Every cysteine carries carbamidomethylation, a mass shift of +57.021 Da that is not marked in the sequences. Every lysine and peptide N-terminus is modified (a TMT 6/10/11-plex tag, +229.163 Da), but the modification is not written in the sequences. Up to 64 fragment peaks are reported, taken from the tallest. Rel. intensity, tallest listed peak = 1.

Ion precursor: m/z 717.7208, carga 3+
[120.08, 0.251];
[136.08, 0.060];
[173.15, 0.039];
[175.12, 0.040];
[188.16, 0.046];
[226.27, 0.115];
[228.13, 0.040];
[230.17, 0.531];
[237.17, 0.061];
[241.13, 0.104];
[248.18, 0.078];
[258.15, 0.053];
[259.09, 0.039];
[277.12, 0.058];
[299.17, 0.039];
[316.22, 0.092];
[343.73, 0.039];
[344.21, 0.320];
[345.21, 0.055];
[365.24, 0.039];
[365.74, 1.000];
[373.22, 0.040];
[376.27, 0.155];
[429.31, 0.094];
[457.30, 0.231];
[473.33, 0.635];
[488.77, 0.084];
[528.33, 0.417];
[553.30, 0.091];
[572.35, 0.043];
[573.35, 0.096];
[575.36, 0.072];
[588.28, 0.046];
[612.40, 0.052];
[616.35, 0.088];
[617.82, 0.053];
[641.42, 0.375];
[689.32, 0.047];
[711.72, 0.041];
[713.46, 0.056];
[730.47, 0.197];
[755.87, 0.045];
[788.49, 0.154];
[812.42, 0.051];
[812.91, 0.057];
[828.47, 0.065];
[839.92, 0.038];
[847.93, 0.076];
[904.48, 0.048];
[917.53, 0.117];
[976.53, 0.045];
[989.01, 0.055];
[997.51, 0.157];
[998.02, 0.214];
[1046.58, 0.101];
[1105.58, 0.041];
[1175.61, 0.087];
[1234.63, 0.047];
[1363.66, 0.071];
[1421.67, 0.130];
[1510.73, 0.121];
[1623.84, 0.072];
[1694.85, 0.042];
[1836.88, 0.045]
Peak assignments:
376.27: y1 +K
473.33: y2 +P
237.17: y2++
730.47: y4 +TR
365.74: y4++
976.53: y6 +MD
488.77: y6++
1105.58: y7 +E
553.30: y7++
1234.63: y8 +E
617.82: y8++
1363.66: y9 +E
1510.73: y10 +F
755.87: y10++
1623.84: y11 +L
812.42: y11++
1694.85: y12 +A
847.93: y12++
904.48: y13++ +L
344.21: b1 +N
457.30: b2 +L
528.33: b3 +A
641.42: b4 +L
788.49: b5 +F
917.53: b6 +E
1046.58: b7 +E
1175.61: b8 +E
1421.67: b10 +MD
839.92: b12++ +TR
612.40: y3-NH3
713.46: y4-NH3
828.47: y5-NH3
316.22: a1
429.31: a2
711.72: precursor-H2O+++
258.15: internal-TR
259.09: internal-EE
277.12: internal-FE
120.08: immonium F
230.17: tag ion
812.91: y11++ 13C
Best hit: NLALFEEEMDTRPK
Certainty: very high
Mods: only the fixed ones; Molecular formula: C89[13C]8H157N21[15N]2O29S; Bond coverage: 11 of 13; From protein: Solute carrier family 12 member 6 (SLC12A6, Q9UHW9); Organism: Homo sapiens; Observed mass: 2150.141 Da

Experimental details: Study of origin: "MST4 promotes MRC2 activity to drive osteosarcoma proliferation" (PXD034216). Organism(s): Homo sapiens. Experimental condition: strain: SaOS-2; material: osteosarcoma cells; tmt mix: MST4 overexpression and empty vector control, three replicates each. The sample was digested using trypsin. Spectra were recorded on Orbitrap Fusion using HCD fragmentation.